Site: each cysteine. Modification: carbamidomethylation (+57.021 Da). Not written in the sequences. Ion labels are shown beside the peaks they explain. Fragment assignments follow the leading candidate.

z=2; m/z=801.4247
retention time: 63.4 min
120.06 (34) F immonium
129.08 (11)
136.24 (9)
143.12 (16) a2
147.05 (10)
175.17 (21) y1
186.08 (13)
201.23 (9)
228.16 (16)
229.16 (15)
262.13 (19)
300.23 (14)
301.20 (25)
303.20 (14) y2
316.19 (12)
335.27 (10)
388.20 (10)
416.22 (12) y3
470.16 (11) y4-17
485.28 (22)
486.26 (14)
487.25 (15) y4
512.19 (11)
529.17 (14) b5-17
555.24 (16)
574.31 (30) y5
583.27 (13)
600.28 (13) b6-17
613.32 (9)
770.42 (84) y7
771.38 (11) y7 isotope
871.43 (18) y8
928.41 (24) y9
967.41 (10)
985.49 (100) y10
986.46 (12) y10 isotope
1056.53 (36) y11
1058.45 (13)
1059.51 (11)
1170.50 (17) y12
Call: GIFNNAGGTPVSAIQR
Confidence in the match: high, 99%
Mass error: +1.7 ppm; From protein: Putative virion structural protein 13 (SPN3US_0146, G5DEN9); Protein positions: 297-312; Measured neutral mass: 1600.835 Da; Stretches of unproven order: G1-N4, P10-V11

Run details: Sample source (organism): Salmonella phage SPN3US. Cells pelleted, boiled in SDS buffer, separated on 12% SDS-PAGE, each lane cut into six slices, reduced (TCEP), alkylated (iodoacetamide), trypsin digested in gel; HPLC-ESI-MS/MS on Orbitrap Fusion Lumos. Sample conditions: material: cells; medium: M9CA medium with glucose. Enzymatic digestion was performed using trypsin. Source instrument: Orbitrap Fusion Lumos. The fragment scans are low resolution (about ±0.5 m/z).